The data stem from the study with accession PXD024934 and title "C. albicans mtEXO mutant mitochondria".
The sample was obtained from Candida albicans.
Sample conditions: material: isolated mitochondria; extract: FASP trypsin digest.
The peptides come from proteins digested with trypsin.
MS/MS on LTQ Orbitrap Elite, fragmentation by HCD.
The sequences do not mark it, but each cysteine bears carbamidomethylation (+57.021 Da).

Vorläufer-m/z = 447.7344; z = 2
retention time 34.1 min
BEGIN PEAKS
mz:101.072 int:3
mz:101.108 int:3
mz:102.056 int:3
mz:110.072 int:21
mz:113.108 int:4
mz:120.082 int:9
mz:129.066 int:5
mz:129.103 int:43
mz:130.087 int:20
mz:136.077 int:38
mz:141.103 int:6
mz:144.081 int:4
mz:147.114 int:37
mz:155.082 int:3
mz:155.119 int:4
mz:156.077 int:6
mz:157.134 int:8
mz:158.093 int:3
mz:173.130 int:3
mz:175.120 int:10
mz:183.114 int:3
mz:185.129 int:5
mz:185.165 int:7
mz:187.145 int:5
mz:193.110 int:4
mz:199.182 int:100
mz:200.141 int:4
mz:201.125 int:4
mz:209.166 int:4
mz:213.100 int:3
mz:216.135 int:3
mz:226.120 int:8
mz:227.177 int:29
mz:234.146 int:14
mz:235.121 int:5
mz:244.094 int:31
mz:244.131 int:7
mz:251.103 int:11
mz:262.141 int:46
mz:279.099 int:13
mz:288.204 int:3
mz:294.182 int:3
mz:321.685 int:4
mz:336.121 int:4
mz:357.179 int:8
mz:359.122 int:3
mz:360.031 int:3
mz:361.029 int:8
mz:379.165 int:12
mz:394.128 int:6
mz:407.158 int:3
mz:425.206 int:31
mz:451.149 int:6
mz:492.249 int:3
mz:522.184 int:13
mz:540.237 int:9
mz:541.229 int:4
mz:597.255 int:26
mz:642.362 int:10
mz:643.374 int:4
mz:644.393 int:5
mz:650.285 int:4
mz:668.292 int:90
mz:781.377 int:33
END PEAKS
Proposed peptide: ILAGDYDK
P(correct): 0.99
Modified residues: none | Elemental formula: C40H63N9O14 | Error: +5.4 ppm | Matched intensity: 75% | Bond coverage: 7 of 7 | Source protein: Uncharacterized protein (CAALFM_C202310WA, A0A1D8PGJ9) | Location: 218-225 | Precursor neutral mass: 893.454 Da
Ion assignments:
mz,ion
199.18,a2
668.29,y6
262.14,y2
129.10,y1-H2O
136.08,imm. Y
147.11,y1
781.38,y7
244.09,internal AGD
425.21,y3
227.18,b2
597.26,y5
130.09,y1-NH3
279.10,internal DY
251.10,internal DY-CO
540.24,y4
157.13,internal LA-CO
357.18,internal LAGD
244.13,y2-H2O
451.15,internal GDYD
394.13,internal DYD
185.13,internal LA
129.07,internal AG
209.17,b2-H2O
650.29,y6-H2O
336.12,internal GDY
101.07,internal AG-CO
407.16,internal AGDY
101.11,imm. K